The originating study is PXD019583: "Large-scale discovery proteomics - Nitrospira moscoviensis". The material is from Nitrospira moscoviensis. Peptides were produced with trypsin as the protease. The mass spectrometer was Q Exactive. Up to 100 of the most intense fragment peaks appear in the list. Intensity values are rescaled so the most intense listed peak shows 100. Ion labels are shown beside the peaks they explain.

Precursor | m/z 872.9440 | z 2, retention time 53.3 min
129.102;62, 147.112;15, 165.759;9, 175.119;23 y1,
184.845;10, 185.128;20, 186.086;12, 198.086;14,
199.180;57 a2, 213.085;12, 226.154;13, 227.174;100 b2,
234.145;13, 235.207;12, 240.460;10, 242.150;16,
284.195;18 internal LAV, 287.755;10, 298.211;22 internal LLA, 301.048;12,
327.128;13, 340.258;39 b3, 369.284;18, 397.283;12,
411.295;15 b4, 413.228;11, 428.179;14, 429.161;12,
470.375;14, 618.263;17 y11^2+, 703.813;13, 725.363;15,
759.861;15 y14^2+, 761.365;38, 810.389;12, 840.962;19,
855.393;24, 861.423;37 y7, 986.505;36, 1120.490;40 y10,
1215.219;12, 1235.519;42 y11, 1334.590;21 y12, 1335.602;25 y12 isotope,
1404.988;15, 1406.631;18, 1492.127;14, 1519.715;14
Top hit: ILLAVDGSDHSYEAVR - 90%
Precursor mass error: -3.3 ppm
Bond coverage: 7 of 15
Protein match: Putative Universal stress protein (NITMOv2_3831, A0A0K2GGY3)
Measured neutral mass: 1743.873 Da
Residues the ladder does not order: G7-D9, H10-V15